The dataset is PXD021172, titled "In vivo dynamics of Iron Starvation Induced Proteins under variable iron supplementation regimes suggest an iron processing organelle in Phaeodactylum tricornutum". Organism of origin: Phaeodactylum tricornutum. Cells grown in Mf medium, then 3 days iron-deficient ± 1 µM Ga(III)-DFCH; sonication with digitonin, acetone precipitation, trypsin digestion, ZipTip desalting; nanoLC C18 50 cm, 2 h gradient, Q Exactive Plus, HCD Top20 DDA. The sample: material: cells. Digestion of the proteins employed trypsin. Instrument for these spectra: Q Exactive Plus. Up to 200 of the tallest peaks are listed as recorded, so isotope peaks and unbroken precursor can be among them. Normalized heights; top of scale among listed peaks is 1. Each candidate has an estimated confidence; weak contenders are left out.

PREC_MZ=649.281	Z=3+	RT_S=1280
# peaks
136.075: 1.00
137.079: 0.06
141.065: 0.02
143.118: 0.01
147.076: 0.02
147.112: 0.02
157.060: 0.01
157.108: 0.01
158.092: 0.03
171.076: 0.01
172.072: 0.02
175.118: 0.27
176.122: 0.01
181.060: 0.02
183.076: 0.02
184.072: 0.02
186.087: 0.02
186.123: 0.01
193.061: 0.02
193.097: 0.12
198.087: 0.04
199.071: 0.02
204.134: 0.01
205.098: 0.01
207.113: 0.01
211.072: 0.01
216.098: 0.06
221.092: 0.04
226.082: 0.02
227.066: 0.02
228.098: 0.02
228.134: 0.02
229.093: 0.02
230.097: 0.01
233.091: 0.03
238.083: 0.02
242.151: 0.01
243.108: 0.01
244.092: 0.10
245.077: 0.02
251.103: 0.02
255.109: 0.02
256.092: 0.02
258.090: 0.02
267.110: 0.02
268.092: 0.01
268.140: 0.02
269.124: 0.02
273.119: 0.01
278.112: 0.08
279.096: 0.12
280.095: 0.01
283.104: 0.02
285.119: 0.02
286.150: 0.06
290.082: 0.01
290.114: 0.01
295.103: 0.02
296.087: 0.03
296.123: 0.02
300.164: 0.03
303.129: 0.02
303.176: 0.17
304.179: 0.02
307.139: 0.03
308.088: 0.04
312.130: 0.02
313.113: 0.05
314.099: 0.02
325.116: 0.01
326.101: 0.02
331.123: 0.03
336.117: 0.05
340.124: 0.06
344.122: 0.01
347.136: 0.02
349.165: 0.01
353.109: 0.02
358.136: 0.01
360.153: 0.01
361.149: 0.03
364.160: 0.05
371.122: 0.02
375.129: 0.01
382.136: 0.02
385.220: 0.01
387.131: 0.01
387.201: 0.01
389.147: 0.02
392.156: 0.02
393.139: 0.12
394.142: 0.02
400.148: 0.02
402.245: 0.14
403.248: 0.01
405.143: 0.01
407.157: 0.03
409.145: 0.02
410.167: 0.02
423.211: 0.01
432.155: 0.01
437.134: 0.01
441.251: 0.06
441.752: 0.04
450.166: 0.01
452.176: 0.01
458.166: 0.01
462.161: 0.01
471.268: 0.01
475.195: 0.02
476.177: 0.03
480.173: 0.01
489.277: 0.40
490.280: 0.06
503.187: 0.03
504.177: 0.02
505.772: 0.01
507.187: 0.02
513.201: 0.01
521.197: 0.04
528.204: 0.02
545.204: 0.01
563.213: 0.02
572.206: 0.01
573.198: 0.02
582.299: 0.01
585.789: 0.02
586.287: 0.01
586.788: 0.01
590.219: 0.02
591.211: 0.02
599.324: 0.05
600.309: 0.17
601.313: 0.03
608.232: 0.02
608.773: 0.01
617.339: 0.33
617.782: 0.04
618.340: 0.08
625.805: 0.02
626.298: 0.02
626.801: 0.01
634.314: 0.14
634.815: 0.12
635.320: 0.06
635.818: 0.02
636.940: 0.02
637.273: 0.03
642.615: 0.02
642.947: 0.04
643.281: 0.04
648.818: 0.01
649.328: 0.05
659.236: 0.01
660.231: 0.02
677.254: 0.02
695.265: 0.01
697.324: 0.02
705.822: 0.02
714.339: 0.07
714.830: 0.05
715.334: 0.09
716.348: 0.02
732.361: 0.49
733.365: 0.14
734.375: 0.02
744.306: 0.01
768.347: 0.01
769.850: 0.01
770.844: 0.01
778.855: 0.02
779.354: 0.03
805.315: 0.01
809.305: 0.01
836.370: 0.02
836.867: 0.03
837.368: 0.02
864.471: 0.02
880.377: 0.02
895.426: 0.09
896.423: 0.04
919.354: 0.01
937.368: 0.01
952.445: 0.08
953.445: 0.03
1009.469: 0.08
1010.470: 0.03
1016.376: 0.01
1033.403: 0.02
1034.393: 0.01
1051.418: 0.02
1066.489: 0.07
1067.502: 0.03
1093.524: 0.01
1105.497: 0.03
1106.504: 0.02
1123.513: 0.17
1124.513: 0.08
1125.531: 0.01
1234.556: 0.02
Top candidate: GGYDQSSQGGGGYDQSVQR
Confidence: almost certain
Other candidates: none
Modified residues: none | Elemental formula: C78H116N26O33 | Share of listed intensity explained: 68% | Bond coverage: 16 of 18 | From protein: Uncharacterized protein (PTTT1_LOCUS5717, A0A8J9SW73)
Identified fragments:
ion	m/z
y1	175.118
y2	303.176
y3	402.245
y4	489.277
y5	617.339
y6	732.361
y7	895.426
y8	952.445
y9	1009.469
y10	1066.489
y11	1123.513
b3	278.112
b4	393.139
b5	521.197
b6	608.232
b7	695.265
b10	937.368
y1-H2O	157.108
y1-NH3	158.092
y2-NH3	286.150
y3-NH3	385.220
y4-H2O	471.268
y5-H2O	599.324
y5-NH3	600.309
y5-H2O 2+	300.164
y6-NH3	715.334
y11-H2O	1105.497
y15-H2O 2+	768.347
b4-H2O	375.129
b5-H2O	503.187
b6-H2O	590.219
b7-H2O	677.254
b8-H2O	805.315
b10-H2O	919.354
b12-H2O	1033.403
GGG internal	172.072
QG internal	186.087
GY-CO internal	193.097
QS-H2O internal	198.087
QS internal	216.098
GY internal	221.092
VQ internal	228.134
GGGG internal	229.093
QGG internal	243.108
DQ internal	244.092
YD-CO internal	251.103
SQG-H2O internal	255.109
SQG internal	273.119
YD internal	279.096
QSS-H2O internal	285.119
QSS internal	303.129
DQS-H2O internal	313.113
DQS internal	331.123
GYD internal	336.117
SSQG internal	360.153
YDQ internal	407.157
imm. Y	136.075
imm. Y iso1	137.079
y1 iso1	176.122
GGGG internal iso1	230.097
y2 iso1	304.179
b4 iso1	394.142
y3 iso1	403.248
y4 iso1	490.280
y5-NH3 iso1	601.313
y5 iso1	618.340
y6 iso1	733.365
y7 iso1	896.423
y8 iso1	953.445
y9 iso1	1010.470
y10 iso1	1067.502
y11-H2O iso1	1106.504
y11 iso1	1124.513